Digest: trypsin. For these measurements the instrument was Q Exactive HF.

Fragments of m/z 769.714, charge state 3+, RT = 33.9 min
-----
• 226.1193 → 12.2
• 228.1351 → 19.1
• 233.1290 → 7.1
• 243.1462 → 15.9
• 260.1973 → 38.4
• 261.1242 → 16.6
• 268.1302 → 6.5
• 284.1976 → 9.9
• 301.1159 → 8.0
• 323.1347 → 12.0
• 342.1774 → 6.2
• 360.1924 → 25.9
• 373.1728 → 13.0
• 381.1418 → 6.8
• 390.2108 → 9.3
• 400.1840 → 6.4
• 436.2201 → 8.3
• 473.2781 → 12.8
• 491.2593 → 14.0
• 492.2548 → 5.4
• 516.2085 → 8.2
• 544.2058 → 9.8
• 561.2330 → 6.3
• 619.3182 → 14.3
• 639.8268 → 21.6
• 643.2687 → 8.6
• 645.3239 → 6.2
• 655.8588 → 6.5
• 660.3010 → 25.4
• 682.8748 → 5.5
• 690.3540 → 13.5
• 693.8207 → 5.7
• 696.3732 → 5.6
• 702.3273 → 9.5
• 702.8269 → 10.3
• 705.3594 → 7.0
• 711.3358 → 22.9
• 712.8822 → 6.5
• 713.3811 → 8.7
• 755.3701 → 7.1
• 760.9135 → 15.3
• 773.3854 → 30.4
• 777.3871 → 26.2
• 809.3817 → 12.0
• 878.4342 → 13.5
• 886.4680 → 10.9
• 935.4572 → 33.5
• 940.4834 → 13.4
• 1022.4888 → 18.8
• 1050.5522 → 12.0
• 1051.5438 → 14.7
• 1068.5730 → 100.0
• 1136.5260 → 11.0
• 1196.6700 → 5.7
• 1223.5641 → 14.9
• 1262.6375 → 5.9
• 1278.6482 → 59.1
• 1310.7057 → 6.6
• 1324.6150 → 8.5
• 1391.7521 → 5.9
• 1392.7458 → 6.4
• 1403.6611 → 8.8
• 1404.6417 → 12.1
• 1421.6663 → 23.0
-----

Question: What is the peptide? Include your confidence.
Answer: {"QGDPYVIIPTSNSGTSAQTSQR": "99%"}

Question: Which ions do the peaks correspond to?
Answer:
- 233.1290: int. PY-CO
- 261.1242: int. PY
- 301.1159: b3
- 360.1924: int. PYV
- 381.1418: b4-NH3
- 390.2108: y3
- 400.1840: int. PTSN
- 473.2781: int. PYVI
- 491.2593: y4
- 544.2058: b5-NH3
- 561.2330: b5
- 619.3182: y5
- 643.2687: b6-NH3
- 660.3010: b6
- 690.3540: y6
- 702.3273: y14-H2O^2
- 702.8269: y14-NH3^2
- 711.3358: y14^2
- 755.3701: b7-H2O
- 773.3854: b7
- 777.3871: y7
- 878.4342: y8
- 886.4680: b8
- 935.4572: y9
- 1022.4888: y10
- 1136.5260: y11
- 1223.5641: y12
- 1324.6150: y13
- 1403.6611: y14-H2O
- 1404.6417: y14-NH3
- 1421.6663: y14

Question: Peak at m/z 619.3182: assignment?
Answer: m/z 619.3182 is y5: the last 5 residues (QTSQR), charge 1+.

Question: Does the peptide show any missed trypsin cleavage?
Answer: Count: 0.

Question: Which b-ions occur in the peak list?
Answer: b3, b5, b6, b7 and b8.